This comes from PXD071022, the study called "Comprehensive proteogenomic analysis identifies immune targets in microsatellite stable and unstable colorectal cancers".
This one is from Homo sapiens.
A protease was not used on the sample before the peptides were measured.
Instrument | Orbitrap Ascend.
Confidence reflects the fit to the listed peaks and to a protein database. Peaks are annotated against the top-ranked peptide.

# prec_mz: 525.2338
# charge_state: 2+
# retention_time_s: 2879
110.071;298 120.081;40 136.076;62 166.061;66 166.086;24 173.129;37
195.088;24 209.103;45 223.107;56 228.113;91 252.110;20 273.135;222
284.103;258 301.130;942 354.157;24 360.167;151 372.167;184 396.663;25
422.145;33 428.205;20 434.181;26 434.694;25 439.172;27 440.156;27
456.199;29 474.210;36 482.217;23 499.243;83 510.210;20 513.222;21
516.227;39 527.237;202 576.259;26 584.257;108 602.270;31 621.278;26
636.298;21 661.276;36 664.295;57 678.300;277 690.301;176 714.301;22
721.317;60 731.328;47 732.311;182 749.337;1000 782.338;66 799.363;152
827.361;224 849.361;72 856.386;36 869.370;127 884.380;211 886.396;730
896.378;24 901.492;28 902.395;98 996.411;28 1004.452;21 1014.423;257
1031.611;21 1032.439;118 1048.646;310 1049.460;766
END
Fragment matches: 110.07 Imm-H | 120.08 Imm-F | 136.08 Imm-Y | 166.09 y1 | 195.09 int. HG | 209.10 int. HA | 223.11 y2 | 252.11 int. NH | 273.14 a2 | 301.13 b2 | 354.16 b3-H2O | 360.17 y3 | 372.17 b3 | 434.18 b8-NH3 2+ | 456.20 y4-H2O | 474.21 y4 | 516.23 precursor-H2O 2+ | 576.26 b5 | 621.28 y5 | 661.28 y6-NH3 | 678.30 y6 | 690.30 b6 | 732.31 y7-NH3 | 749.34 y7 | 799.36 a7 | 827.36 b7 | 856.39 a8 | 869.37 y8-NH3 | 884.38 b8 | 886.40 y8 | 1049.46 precursor
Candidates, best first:
  YHAGFNHGF	very strong
PTMs: none
Calculated monoisotopic mass: 1048.4515 Da
Mass error: +1.5 ppm
Intensity explained: 73%
Order not shown by the fragments: none